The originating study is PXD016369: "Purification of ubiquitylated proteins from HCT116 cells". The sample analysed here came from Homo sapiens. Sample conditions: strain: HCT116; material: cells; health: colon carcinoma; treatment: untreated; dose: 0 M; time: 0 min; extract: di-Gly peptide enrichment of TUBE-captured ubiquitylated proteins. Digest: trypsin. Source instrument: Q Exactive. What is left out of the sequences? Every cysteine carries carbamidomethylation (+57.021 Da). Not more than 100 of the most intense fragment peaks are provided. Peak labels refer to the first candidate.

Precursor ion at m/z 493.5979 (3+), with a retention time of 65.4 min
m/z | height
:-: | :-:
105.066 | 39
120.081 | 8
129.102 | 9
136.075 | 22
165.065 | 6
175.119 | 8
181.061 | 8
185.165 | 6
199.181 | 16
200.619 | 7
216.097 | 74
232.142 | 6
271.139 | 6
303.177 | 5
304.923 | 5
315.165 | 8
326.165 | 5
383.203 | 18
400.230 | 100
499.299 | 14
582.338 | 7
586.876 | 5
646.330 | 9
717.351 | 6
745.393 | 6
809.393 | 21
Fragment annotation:
Imm-Y: 136.075
y1: 175.119
y4^2+: 200.619
b2: 216.097
y3: 303.177
b3: 315.165
y4-NH3: 383.203
y4: 400.230
y5: 499.299
y6-CH4SO: 582.338
y6: 646.330
y7-CH4SO: 745.393
y7: 809.393
Top candidate: SQVLK[GG]YM[Oxidation]VPGAR
Chance of being right: 99%
Runners-up: none close
Calculated mass: 1477.7711 Da
Mass error: +0.5 ppm
Matched intensity: 71%
Backbone bonds with an ion: 8 of 11
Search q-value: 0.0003
Precursor neutral mass: 1477.772 Da
Residues the ladder does not order: S1-Q2, L4-K5, G10-A11